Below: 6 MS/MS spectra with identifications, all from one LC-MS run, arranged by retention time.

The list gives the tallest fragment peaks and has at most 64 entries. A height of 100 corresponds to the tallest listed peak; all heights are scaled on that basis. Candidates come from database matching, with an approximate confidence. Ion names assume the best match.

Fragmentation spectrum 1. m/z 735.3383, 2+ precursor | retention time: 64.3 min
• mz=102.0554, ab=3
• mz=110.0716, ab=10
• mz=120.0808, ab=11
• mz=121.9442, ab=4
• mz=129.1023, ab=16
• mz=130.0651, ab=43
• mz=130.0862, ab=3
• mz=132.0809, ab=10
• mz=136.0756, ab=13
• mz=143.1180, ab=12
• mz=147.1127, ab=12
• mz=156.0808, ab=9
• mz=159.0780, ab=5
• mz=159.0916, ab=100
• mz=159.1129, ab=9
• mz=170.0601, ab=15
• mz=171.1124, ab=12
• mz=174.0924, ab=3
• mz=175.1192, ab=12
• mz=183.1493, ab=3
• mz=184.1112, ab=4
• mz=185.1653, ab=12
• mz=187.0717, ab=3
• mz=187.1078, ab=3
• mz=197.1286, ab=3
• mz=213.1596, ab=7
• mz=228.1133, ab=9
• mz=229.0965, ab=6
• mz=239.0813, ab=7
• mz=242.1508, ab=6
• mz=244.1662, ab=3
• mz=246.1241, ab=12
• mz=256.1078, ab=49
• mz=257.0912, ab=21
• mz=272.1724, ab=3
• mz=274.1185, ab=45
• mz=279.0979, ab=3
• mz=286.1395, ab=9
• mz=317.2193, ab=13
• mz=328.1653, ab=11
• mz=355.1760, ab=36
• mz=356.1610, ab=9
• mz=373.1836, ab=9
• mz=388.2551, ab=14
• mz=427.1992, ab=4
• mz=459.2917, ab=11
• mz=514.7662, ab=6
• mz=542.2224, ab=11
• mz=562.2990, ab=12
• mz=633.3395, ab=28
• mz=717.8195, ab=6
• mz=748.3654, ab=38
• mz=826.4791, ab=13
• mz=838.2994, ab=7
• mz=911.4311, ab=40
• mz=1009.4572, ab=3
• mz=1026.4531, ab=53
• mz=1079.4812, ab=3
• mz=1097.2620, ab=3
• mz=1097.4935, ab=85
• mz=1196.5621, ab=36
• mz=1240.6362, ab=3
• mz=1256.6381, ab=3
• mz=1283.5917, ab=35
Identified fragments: 147.11 y(1), 317.22 y(3), 388.26 y(4), 459.29 y(5), 562.30 y(6), 633.34 y(7), 748.37 y(8), 911.43 y(9), 1026.45 y(10), 1097.49 y(11), 1196.56 y(12), 1283.59 y(13), 274.12 b(2), 373.18 b(3), 129.10 y(1)-H2O, 130.09 y(1)-NH3, 1079.48 y(11)-H2O, 256.11 b(2)-H2O, 355.18 b(3)-H2O, 246.12 a(2), 143.12 internal VA-CO, 159.08 internal AD-CO, 159.11 internal SV-CO, 171.11 internal VA, 187.07 internal AD, 187.11 internal SV, 242.15 internal AGI, 279.10 internal DY, 286.14 internal VAD, 136.08 Y immonium, 159.09 W immonium
Candidates:
1. WSVADYDACAAGIK [probable]
Protein: Acetoacetyl-CoA reductase (phaB, P50204); Residues: 54-67

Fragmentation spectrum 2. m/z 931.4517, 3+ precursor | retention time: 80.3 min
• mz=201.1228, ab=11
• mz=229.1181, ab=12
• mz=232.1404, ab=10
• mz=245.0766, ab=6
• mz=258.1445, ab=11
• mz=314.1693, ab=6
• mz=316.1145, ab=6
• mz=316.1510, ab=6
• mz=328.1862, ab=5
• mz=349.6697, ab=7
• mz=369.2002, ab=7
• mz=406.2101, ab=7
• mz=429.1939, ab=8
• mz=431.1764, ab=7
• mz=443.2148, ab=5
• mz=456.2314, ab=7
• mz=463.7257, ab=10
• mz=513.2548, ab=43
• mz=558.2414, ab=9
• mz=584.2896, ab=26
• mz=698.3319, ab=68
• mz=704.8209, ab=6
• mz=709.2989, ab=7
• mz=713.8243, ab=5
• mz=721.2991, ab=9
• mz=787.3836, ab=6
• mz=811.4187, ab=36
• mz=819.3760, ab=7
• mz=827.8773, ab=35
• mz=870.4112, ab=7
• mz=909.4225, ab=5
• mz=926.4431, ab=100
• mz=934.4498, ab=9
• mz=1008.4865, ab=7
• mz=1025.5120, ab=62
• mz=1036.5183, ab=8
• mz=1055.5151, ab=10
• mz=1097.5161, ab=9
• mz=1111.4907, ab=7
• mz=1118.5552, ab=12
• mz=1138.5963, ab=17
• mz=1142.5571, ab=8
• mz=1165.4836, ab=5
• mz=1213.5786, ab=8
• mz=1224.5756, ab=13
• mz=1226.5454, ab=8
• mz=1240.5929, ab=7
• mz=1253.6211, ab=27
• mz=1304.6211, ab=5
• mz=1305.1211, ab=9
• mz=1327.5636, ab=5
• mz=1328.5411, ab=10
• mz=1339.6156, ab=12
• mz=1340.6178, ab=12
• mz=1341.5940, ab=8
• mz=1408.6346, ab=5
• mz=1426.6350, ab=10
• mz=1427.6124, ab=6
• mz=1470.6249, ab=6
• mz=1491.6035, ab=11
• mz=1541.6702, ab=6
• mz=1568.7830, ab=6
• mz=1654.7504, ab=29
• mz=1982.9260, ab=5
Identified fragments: 232.14 y(2), 369.20 y(3), 456.23 y(4), 513.25 y(5), 584.29 y(6), 698.33 y(7), 349.67 y(7) 2+, 811.42 y(8), 406.21 y(8) 2+, 926.44 y(9), 463.73 y(9) 2+, 1025.51 y(10), 1138.60 y(11), 1253.62 y(12), 1568.78 y(15), 1036.52 y(19) 2+, 1304.62 y(23) 2+, 314.17 b(3), 429.19 b(4), 558.24 b(5), 721.30 b(6), 1111.49 b(9), 1224.58 b(10), 1339.62 b(11), 1426.64 b(12), 713.82 b(12) 2+, 1654.75 b(14), 827.88 b(14) 2+, 909.42 y(9)-NH3, 1008.49 y(10)-NH3, 1408.63 b(12)-H2O, 704.82 b(12)-H2O 2+, 201.12 internal SI, 229.12 internal ID, 245.08 internal ED, 316.11 internal AED, 316.15 internal IDS, 328.19 internal DIV, 431.18 internal DSID, 443.21 internal DIVD, 1305.12 y(23) 2+ isotope, 1340.62 b(11) isotope
Candidates:
1. LAEDEYFDKIDSIDIVDINAGSHGR [secure]
Cleavages seen: 20 of 24; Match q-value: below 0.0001; Protein: Carboxynorspermidine dehydrogenase (Pden_2955, A1B695); Residues: 159-183

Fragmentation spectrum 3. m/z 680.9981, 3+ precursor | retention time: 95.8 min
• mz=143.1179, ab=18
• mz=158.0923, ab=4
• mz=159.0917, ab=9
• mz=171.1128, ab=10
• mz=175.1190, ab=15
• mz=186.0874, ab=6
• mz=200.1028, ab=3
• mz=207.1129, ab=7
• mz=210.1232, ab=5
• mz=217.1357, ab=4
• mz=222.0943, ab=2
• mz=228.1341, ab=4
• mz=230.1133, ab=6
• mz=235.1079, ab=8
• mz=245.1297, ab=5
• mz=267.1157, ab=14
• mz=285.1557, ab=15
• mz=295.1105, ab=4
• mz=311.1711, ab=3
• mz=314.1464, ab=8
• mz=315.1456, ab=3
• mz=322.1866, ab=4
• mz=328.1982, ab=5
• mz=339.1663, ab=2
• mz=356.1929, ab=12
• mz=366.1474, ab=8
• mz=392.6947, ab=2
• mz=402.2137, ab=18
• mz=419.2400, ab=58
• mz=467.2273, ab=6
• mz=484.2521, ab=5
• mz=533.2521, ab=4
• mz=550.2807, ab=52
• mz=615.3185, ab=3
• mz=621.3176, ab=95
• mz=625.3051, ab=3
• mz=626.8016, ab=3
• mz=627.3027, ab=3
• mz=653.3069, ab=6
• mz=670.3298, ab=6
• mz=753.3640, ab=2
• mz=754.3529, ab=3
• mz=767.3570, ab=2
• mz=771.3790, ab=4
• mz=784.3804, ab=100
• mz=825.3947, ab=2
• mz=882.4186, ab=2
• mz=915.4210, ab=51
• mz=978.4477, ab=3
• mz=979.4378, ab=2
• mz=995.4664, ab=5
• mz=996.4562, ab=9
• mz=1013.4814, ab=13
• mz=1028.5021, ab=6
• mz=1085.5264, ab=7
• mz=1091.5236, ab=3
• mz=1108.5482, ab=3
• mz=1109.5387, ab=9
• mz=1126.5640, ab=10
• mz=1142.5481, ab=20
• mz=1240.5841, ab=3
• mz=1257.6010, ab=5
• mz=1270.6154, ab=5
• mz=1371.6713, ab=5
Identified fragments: 175.12 y(1), 322.19 y(2), 419.24 y(3), 210.12 y(3) 2+, 550.28 y(4), 621.32 y(5), 784.38 y(6), 392.69 y(6) 2+, 915.42 y(7), 1028.50 y(8), 1085.53 y(9), 1142.55 y(10), 1270.62 y(11), 171.11 b(2), 285.16 b(3), 356.19 b(4), 484.25 b(5), 670.33 b(6), 771.38 b(7), 1013.48 b(10), 1126.56 b(11), 1257.60 b(12), 158.09 y(1)-NH3, 402.21 y(3)-NH3, 533.25 y(4)-NH3, 767.36 y(6)-NH3, 339.17 b(4)-NH3, 467.23 b(5)-NH3, 653.31 b(6)-NH3, 753.36 b(7)-H2O, 754.35 b(7)-NH3, 882.42 b(8)-NH3, 995.47 b(10)-H2O, 996.46 b(10)-NH3, 1108.55 b(11)-H2O, 1109.54 b(11)-NH3, 1240.58 b(12)-NH3, 143.12 a(2), 328.20 a(4), 186.09 internal NA, 200.10 internal AQ, 207.11 internal YA-CO, 217.14 internal LM-CO, 228.13 internal LN, 230.11 internal TQ, 235.11 internal YA, 245.13 internal LM, 267.12 internal MY-CO, 295.11 internal MY, 314.15 internal NAQ, 315.15 internal QW, 366.15 internal MYA, 159.09 W immonium
Candidates:
1. GLNAQWTQGGLMYAMPFR [secure]
Cleavages seen: 16 of 17; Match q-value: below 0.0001; Protein: L-aspartate-binding protein / L-glutamate-binding protein / L-glutamine-binding protein / L-asparagine-binding protein (Pden_0793, A1B061); Residues: 324-341

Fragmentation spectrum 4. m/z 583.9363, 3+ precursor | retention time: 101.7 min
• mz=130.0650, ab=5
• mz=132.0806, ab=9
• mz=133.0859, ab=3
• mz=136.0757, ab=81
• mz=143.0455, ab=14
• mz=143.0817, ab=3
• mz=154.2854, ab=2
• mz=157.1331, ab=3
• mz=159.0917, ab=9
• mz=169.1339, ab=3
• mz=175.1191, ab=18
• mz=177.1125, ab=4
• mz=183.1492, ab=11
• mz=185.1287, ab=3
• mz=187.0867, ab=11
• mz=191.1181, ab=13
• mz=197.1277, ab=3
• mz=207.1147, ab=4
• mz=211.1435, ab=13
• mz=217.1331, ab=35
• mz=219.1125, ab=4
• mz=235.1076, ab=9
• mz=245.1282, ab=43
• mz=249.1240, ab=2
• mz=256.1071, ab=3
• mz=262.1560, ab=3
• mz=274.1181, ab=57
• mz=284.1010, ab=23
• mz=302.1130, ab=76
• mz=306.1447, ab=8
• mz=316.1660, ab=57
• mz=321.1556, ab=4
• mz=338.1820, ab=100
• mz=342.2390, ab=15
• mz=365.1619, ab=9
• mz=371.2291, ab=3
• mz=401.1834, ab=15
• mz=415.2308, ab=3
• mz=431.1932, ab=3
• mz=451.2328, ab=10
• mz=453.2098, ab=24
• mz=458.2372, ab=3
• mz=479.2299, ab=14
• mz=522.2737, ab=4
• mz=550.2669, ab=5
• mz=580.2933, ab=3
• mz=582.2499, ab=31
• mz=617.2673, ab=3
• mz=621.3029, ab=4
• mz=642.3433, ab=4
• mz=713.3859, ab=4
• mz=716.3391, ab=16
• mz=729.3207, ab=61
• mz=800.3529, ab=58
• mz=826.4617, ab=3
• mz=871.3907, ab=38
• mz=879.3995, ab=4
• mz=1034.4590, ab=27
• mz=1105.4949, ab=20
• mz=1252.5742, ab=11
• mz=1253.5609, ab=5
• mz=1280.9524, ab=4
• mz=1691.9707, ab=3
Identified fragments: 175.12 y(1), 338.18 y(2), 453.21 y(3), 582.25 y(4), 729.32 y(5), 365.16 y(5) 2+, 800.35 y(6), 871.39 y(7), 1034.46 y(8), 1105.49 y(9), 1252.57 y(10), 302.11 b(2), 401.18 b(3), 716.34 b(6), 879.40 b(7), 321.16 y(2)-NH3, 284.10 b(2)-H2O, 274.12 a(2), 143.08 internal AA, 169.13 internal VP-CO, 191.12 internal FA-CO, 197.13 internal VP, 207.11 internal AY-CO, 217.13 internal PF-CO, 219.11 internal FA, 235.11 internal AY, 245.13 internal PF, 306.14 internal AYA, 316.17 internal PFA, 415.23 internal VPFA, 479.23 internal PFAY, 550.27 internal PFAYA, 621.30 internal PFAYAA, 136.08 Y immonium, 159.09 W immonium
Candidates:
1. DWVPFAYAAFEDYR [secure]
Cleavages seen: 12 of 13; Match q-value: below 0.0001; Protein: Flavin-dependent thymidylate synthase (thyX, A1B0K1); Residues: 254-267

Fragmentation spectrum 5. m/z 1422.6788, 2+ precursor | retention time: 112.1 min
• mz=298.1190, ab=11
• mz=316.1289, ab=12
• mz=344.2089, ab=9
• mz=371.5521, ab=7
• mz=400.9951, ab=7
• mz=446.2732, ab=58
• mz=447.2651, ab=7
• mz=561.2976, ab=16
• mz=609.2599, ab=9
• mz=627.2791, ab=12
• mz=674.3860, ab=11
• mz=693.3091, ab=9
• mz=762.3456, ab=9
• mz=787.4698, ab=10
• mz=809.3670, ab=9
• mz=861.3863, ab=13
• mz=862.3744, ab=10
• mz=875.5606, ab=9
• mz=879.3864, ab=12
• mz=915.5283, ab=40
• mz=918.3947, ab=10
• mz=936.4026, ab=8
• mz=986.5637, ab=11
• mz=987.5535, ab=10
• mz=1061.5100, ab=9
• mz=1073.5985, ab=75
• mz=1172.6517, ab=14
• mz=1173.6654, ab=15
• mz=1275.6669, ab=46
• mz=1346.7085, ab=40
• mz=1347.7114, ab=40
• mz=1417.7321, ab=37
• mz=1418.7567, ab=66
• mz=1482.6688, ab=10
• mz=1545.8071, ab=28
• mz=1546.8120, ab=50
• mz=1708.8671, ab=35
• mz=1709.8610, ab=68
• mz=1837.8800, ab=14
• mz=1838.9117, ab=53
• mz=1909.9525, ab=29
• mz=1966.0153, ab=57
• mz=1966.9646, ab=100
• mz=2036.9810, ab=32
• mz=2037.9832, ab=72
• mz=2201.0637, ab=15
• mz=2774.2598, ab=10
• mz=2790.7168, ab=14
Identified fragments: 446.27 y(4), 561.30 y(5), 674.39 y(6), 787.47 y(7), 915.53 y(9), 986.56 y(10), 1073.60 y(11), 1172.65 y(12), 1275.67 y(13), 1346.71 y(14), 1417.73 y(15), 1545.81 y(16), 1708.87 y(17), 1837.88 y(18), 2036.98 y(21), 316.13 b(2), 879.39 b(7), 936.40 b(8), 298.12 b(2)-H2O, 627.28 b(5)-H2O, 861.39 b(7)-H2O, 918.39 b(8)-H2O, 1173.67 y(12) isotope, 1347.71 y(14) isotope, 1546.81 y(16) isotope, 1709.86 y(17) isotope, 2037.98 y(21) isotope
Candidates:
1. EWIDTYAGAEYQAACVSAGALLDSAIR [probable]
Protein: Aminopyrimidine aminohydrolase (Pden_0035, A1AY08); Residues: 162-188

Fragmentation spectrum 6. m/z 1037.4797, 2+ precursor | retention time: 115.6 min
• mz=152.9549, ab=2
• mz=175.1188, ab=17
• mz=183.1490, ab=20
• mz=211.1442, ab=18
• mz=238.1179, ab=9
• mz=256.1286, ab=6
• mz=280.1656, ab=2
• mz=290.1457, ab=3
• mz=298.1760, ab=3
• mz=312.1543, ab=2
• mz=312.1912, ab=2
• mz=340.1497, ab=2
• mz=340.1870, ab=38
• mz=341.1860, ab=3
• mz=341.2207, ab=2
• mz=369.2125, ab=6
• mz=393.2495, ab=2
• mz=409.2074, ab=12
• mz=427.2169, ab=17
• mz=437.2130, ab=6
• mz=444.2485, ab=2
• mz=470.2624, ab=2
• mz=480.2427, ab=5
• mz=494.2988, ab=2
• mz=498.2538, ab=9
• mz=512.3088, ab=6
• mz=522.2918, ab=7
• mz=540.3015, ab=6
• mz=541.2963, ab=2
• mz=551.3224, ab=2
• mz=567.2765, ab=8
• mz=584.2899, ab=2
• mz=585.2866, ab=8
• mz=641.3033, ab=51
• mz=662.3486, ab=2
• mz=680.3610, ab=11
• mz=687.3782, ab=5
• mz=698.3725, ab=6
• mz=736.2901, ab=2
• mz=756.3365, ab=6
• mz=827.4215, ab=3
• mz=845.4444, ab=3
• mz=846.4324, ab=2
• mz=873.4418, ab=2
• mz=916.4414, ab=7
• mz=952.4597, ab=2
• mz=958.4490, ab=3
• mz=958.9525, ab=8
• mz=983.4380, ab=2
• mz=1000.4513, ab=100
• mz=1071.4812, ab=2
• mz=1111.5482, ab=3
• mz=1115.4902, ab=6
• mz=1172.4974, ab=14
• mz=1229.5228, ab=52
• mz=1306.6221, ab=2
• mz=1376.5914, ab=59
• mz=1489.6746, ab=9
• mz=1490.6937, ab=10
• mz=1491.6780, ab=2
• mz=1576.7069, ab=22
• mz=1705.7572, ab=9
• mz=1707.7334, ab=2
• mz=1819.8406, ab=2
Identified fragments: 175.12 y(1), 290.15 y(2), 437.21 y(3), 584.29 y(4), 641.30 y(5), 756.34 y(6), 1000.45 y(8), 1115.49 y(9), 1172.50 y(10), 1229.52 y(11), 1376.59 y(12), 1489.67 y(13), 1576.71 y(14), 1705.76 y(15), 958.45 y(17) 2+, 256.13 b(3), 369.21 b(4), 498.25 b(5), 585.29 b(6), 698.37 b(7), 845.44 b(8), 1490.69 b(15), 983.44 y(8)-NH3, 238.12 b(3)-H2O, 480.24 b(5)-H2O, 567.28 b(6)-H2O, 680.36 b(7)-H2O, 827.42 b(8)-H2O, 341.22 a(4), 470.26 a(5), 183.15 internal PL-CO, 211.14 internal PL, 280.17 internal SPL-H2O, 298.18 internal SPL, 340.19 internal PLE, 427.22 internal SPLE, 540.30 internal PLESL
Candidates:
1. ASPLESLFGGDPFDGFFDR [secure]
Cleavages seen: 16 of 18; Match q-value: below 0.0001; Protein: ATPase AAA-2 domain protein (Pden_4012, A1B984); Residues: 46-64

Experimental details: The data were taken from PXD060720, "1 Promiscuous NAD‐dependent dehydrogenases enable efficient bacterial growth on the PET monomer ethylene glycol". Species sampled: Paracoccus denitrificans SD1. The sample: material: cells. Proteins were digested with trypsin. Data were collected with HCD fragmentation on Orbitrap Exploris 480.